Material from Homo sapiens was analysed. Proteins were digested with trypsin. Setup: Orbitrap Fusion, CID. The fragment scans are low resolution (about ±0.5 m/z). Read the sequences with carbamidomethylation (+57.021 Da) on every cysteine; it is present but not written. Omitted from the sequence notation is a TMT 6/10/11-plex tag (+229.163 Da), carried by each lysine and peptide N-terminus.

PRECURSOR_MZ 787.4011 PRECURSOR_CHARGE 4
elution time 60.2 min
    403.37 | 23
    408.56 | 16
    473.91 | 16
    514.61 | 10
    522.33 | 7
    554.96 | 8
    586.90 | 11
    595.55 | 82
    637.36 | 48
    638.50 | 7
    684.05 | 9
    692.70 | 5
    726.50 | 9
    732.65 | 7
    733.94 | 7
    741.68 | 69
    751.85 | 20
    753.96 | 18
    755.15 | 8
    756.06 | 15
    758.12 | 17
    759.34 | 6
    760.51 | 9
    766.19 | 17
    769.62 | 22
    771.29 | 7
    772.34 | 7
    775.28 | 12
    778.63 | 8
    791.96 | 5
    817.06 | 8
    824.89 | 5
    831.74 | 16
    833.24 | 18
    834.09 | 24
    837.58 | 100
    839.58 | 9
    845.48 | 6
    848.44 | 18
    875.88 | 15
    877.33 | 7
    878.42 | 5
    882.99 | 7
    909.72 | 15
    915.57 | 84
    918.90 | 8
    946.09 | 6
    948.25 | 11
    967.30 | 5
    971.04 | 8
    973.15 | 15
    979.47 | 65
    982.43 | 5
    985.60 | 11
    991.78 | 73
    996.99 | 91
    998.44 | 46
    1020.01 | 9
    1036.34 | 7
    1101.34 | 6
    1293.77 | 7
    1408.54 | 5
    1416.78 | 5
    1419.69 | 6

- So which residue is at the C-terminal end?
  It is arginine (R).

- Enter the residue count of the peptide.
  21 residues in total.

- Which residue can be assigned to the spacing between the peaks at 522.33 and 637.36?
  A gap of 115.03 fits aspartate (D), residue mass 115.03.

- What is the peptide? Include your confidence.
  YEDNKGSNDTIFDNEAKDVER (confidence 0.99)

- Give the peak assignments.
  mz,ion
403.37,y3
473.91,y6++
595.55,y8++
726.50,y10++
948.25,y14++
991.78,y15++
1020.01,y16++
837.58,y18+++
522.33,b2
637.36,b3
554.96,b5++
684.05,b8++
741.68,b9++
791.96,b10++
848.44,b11++
979.47,b13++
1101.34,b15++
915.57,b18+++
839.58,b11-H2O++
875.88,y19+++ or y5
638.50,b3 M+1

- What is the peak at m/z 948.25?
  The annotation at m/z 948.25 is y14++, which stands for the last 14 residues (NDTIFDNEAKDVER), charge 2+.